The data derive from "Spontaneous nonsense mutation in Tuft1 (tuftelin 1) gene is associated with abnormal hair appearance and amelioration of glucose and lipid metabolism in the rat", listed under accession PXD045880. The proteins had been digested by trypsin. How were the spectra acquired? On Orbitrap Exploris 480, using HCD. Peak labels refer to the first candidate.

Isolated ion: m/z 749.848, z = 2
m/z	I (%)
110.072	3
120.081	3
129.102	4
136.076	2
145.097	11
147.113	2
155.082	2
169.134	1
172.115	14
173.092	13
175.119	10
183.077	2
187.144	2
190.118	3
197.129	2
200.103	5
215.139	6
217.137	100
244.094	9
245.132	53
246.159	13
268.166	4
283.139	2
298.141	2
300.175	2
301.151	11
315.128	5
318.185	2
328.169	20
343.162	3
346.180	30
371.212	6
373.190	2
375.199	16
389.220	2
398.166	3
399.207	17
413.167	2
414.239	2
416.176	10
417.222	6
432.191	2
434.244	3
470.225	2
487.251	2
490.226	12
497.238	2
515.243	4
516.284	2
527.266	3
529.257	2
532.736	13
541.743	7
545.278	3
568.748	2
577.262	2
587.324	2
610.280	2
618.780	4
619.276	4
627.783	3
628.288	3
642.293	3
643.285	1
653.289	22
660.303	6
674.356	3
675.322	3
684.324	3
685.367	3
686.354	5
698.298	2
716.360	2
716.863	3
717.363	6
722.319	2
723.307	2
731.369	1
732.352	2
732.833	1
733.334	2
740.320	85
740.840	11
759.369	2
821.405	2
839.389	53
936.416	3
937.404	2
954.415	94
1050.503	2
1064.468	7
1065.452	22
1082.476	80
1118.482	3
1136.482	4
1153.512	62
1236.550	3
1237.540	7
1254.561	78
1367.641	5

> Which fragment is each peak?
136.076  immonium Y
145.097  internal TA-28
155.082  internal TA-18
173.092  internal TA
175.119  y1
187.144  internal LT-28
197.129  internal LT-18
200.103  internal AQ
215.139  internal LT
217.137  a2
244.094  internal QD
245.132  b2
246.159  y2
283.139  internal TAQ-18
301.151  internal TAQ
315.128  internal AQD
318.185  a3
328.169  b3-18
343.162  internal QDV
346.180  b3
375.199  y3
399.207  b4-18
416.176  internal TAQD
490.226  y4
527.266  b5-18
532.736  y9-18^2
541.743  y9^2
545.278  b5
568.748  y10-17^2
577.262  y10^2
618.780  y11-18^2
619.276  y11-17^2
627.783  y11^2
628.288  y11^2 iso1
642.293  b6-18
653.289  y5
660.303  b6
675.322  y12-18^2
684.324  y12^2
740.320  y6
740.840  precursor-18^2
759.369  b7
839.389  y7
954.415  y8
1064.468  y9-18
1065.452  y9-17
1082.476  y9
1136.482  y10-17
1153.512  y10
1236.550  y11-18
1237.540  y11-17
1254.561  y11
1367.641  y12

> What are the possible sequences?
MLTAQDVSYDEAR, probability 99%

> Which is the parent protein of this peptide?
Spectrin beta chain, non-erythrocytic 2 (Sptbn2, Q9QWN8), residues 1298 to 1310.

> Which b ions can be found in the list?
b2, b3, b5, b6 and b7.

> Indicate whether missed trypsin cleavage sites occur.
It has none.

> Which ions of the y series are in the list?
y1, y2, y3, y4, y5, y6, y7, y8, y9, y10, y11 and y12.